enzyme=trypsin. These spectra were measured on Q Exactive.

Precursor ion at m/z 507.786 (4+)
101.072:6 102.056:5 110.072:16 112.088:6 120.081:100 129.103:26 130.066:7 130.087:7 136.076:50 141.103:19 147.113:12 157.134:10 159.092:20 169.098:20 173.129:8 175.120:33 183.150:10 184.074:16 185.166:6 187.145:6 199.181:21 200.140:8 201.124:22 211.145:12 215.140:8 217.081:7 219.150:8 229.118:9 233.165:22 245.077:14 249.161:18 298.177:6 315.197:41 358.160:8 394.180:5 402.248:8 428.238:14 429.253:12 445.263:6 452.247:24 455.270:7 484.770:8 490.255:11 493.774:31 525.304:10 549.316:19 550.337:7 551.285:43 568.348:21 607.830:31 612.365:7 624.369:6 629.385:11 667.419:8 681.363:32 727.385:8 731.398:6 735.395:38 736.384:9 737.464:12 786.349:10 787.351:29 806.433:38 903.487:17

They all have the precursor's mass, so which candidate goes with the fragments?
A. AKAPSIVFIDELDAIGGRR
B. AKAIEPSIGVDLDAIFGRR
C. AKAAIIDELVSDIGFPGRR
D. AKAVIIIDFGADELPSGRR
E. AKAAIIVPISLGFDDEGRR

It is A, AKAPSIVFIDELDAIGGRR. A count of matched b and y ions gives 15 for A, 3 for B, 3 for C, 4 for D and 3 for E.

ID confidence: near certain, 99%
Fragment annotation: 102.06 immonium E | 112.09 immonium R-17 | 120.08 immonium F | 130.09 y3^3+ | 141.10 int. AP-28 | 169.10 int. AP | 173.13 int. SI-28 | 175.12 y1 | 200.14 b2 | 201.12 int. SI | 217.08 int. DE-28 | 229.12 int. ID | 245.08 int. DE | 298.18 int. PSI | 315.20 y6^2+ | 358.16 int. IDE | 428.24 y4-17 | 429.25 y8^2+ | 445.26 y4 | 455.27 b5 | 484.77 y9-18^2+ | 493.77 y9^2+ | 525.30 y14^3+ | 550.34 b6-18 | 551.29 y10^2+ | 568.35 b6 | 607.83 y11^2+ | 612.37 y6-17 | 629.39 y6 | 667.42 b7 | 681.36 y12^2+ | 727.39 y7-17